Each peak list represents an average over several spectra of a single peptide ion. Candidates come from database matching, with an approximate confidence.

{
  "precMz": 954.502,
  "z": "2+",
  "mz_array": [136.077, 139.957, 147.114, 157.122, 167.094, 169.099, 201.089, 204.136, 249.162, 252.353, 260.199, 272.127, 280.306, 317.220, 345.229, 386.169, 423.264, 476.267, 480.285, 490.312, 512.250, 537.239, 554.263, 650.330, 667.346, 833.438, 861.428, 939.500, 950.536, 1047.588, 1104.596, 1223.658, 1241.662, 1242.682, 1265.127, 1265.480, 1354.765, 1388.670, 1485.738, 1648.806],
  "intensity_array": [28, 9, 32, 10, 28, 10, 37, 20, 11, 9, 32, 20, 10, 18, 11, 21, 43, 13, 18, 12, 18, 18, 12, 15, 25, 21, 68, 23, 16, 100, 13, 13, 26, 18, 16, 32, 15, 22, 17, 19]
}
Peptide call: AEANPALHPGQSAAIYLKG 55% / AEANPALHGPQSAAIYLKG 45%
Two adjacent residues could be the other way round.
Fragment ions under the best match: 136.077 imm Y; 201.089 b2; 204.136 y2; 272.127 b3; 317.220 y3; 386.169 b4; 480.285 y4; 512.250 int(PGQSAA); 537.239 b6-NH3; 554.263 b6; 667.346 b7; 950.536 y9; 1223.658 y12-H2O; 1241.662 y12; 1242.682 y12 iso1; 1354.765 y13

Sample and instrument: Sample from Escherichia coli. Fragmentation type: HCD.